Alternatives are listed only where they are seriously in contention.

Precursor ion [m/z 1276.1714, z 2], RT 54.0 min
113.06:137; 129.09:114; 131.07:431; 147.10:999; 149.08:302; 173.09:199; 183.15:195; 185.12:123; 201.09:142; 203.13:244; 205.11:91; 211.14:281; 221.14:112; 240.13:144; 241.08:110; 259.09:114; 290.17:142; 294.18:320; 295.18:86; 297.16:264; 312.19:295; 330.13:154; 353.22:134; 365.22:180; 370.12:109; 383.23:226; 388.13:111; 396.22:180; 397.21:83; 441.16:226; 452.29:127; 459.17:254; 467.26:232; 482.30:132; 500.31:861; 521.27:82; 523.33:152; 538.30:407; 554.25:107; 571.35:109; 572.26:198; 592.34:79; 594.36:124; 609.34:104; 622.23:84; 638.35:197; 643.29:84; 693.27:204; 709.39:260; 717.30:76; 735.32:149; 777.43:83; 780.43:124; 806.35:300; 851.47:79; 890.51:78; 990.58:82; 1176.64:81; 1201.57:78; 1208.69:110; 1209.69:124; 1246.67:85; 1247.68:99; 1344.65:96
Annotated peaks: {"290.17": "y3", "500.31": "y5", "571.35": "y6", "1208.69": "y13", "259.09": "b2", "388.13": "b3", "459.17": "b4", "572.26": "b5", "735.32": "b6", "806.35": "b7", "1201.57": "b11", "482.30": "y5-H2O", "241.08": "b2-H2O", "370.12": "b3-H2O", "441.16": "b4-H2O", "554.25": "b5-H2O", "717.30": "b6-H2O", "240.13": "int APA", "294.18": "int PLT-H2O", "297.16": "int PAQ", "312.19": "int PLT", "330.13": "int EEA", "353.22": "int PAAL", "383.23": "int APLT", "396.22": "int PAQV", "452.29": "int PAALV", "467.26": "int PAQVA", "523.33": "int PAALVA", "538.30": "int PAQVAA", "1209.69": "y13 iso1"}
Leading candidate: EEEAIYAPAQVAAPAALVADAPLTAV
Confidence: good
Chemical formula: C115H183N27O38 | Theoretical neutral mass: 2550.3217 Da | Intensity explained: 51% | Cleavages seen: 11 of 25 | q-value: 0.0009 | From protein: Small ribosomal subunit protein uS3y (RPS3B, Q9M339) | Protein positions: 215-240 | Protein's organism: Arabidopsis thaliana

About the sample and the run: In terms of species, the sample is from Arabidopsis thaliana. Sample conditions: material: anthers; time: flower stage 12-15; genotype: QQS overexpression (35S:QQS-GFP); extract: anti-GFP immunoprecipitation. Digestion was done with trypsin. Instrument used: LTQ. Fragmentation used: HCD.